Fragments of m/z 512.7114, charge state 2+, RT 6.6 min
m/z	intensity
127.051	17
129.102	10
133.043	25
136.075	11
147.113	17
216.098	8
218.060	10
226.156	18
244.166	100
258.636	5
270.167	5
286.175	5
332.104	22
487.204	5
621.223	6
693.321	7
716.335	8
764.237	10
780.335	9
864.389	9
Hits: {"C[Carbamidomethyl]GNYNGDPK": 0.99}
Calculated mass: 1023.4080 Da
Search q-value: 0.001
Protein: IgGFc-binding protein (FCGBP, Q9Y6R7)
Observed mass: 1023.408 Da
Residues the ladder does not order: Y4-D7
Fragment assignments:
127.051	17	?
129.102	10	y1-H2O
133.043	25	a1
136.075	11	Imm-Y
147.113	17	y1
216.098	8	?
218.060	10	b2
226.156	18	y2-H2O
244.166	100	y2
258.636	5	?
270.167	5	?
286.175	5	?
332.104	22	b3
487.204	5	?
621.223	6	?
693.321	7	y6
716.335	8	?
764.237	10	b7-NH3
780.335	9	?
864.389	9	y8

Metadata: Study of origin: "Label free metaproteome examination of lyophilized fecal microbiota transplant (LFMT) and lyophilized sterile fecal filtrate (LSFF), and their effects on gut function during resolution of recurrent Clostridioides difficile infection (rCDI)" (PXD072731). The sample is from Homo sapiens. Metaproteomics of stool from recurrent Clostridioides difficile infection patients treated with lyophilized fecal microbiota transplant (LFMT) or lyophilized sterile fecal filtrate (LSFF), at baseline and 24 weeks after treatment. The investigational products themselves were also compared, split into soluble and insoluble fractions. The runs here appear to be the investigational product fractions. Products resuspended in water, centrifuged into soluble and insoluble fractions; SDS boiling, bead-beating, FASP trypsin/LysC digestion, C18 cleanup; label-free DDA on Vanquish Neo nanoLC with EASY-Spray C18 column and Orbitrap Exploris 480. Proteins were proteolysed with trypsin. Mass spectrometer: Orbitrap Exploris 480. Fragmentation method: HCD.